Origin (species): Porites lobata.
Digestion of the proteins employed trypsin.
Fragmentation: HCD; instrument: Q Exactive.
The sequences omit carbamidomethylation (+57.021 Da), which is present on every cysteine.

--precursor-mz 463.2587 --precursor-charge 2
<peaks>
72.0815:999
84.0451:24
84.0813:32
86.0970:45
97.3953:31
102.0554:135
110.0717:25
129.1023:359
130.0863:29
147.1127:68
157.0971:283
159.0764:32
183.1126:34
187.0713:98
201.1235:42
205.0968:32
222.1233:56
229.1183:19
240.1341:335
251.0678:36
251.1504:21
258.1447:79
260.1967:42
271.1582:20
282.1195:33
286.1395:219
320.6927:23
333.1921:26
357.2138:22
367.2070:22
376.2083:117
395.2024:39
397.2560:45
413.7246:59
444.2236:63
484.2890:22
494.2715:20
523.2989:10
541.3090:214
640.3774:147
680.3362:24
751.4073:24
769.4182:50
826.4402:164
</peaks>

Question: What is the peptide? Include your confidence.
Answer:
- VGEVGSHLK (confidence 99%)

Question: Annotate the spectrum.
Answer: {"y1+ +K": 147.11, "y2+ +L": 260.20, "y3+ +H": 397.26, "y4+ +S": 484.29, "y5+ +G": 541.31, "y5++": 271.16, "y6+ +V": 640.38, "y6++": 320.69, "y7+ +E": 769.42, "y8+ +G": 826.44, "y8++": 413.72, "b2+ +VG": 157.10, "b3+ +E": 286.14, "y1-NH3+": 130.09, "y5-H2O+": 523.30, "y7-H2O+": 751.41, "y7-H2O++": 376.21, "a2+": 129.10, "a3+": 258.14, "GE-CO internal": 159.08, "GE internal": 187.07, "EV-CO internal": 201.12, "EV internal": 229.12, "HL internal": 251.15, "GSH internal": 282.12, "GSHL internal": 395.20, "immonium V": 72.08, "immonium E-H2O": 84.05, "immonium K-NH3": 84.08, "immonium L/I": 86.10, "immonium E": 102.06, "immonium H": 110.07}

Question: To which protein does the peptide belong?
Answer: H15 domain-containing protein (PLOB_00020026, A0ABN8RF62), residues 426 to 434 (shared; other genes: 3).

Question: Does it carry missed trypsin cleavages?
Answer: None present.

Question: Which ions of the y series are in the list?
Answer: y1, y2, y3, y4, y5, y6, y7 and y8.

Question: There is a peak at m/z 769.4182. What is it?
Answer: The ion y7+ gives the peak at m/z 769.4182; it corresponds to the last 7 residues (EVGSHLK), charge 1+.